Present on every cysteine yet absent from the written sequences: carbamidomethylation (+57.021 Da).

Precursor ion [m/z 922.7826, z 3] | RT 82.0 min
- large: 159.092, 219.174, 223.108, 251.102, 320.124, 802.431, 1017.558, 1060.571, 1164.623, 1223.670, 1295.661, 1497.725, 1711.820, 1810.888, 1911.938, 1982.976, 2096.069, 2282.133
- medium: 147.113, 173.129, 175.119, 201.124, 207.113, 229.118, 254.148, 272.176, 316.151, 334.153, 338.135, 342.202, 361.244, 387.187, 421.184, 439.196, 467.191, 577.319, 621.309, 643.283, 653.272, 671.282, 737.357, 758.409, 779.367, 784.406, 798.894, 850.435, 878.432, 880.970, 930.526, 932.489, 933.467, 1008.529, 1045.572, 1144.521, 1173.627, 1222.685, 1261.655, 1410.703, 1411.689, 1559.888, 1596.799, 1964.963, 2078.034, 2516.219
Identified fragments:
ion	m/z
y1 +K	147.113
y3 +TL	361.244
y5 +SE	577.319
y7 +PQ	802.431
y8 +K	930.526
y9 +S	1017.558
y10 +F	1164.623
y11 +M	1295.661
y12 +D	1410.703
y13 +S	1497.725
y14 +V	1596.799
y14^2	798.894
y15 +D	1711.820
y16 +V	1810.888
y17 +T	1911.938
y18 +A	1982.976
y19 +L	2096.069
y20 +W	2282.133
y22 +SF	2516.219
b2 +SY	251.102
b3 +S	338.135
b5 +FW	671.282
y18-H2O	1964.963
y19-H2O	2078.034
b3-H2O	320.124
b4-H2O	467.191
b5-H2O	653.272
a2	223.108
int TV-CO	173.129
int TV	201.124
int TVD	316.151
int FW	334.153
int ATVD	387.187
int SFW	421.184
imm(W)	159.092
Best hit: SYSFWLATVDVSDMFSKPQSETLK (99%)
Modified residues: none | Elemental formula: C126H188N28O40S | Monoisotopic mass: 2765.3258 Da | Precursor mass error: +0.0 ppm | Intensity explained: 72% | Bond coverage: 19 of 23 | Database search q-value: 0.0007 | Measured neutral mass: 2765.326 Da | Specificity: one end was not made by the enzyme | Residues whose order the peaks leave open: S1-Y2, P18-Q19, S20-E21, T22-L23

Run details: Sample organism: Homo sapiens. The study compares the glomerular proteome of two forms of C3 glomerulopathy, dense deposit disease and C3 glomerulonephritis, to explain why deposits appear dense only in dense deposit disease. Glomeruli were laser-microdissected from kidney biopsies of patient cases and controls and analysed by label-free LC-MS/MS. Experimental condition: material: laser-microdissected glomeruli (FFPE kidney biopsy); clinical group: dense deposit disease. Digested with trypsin.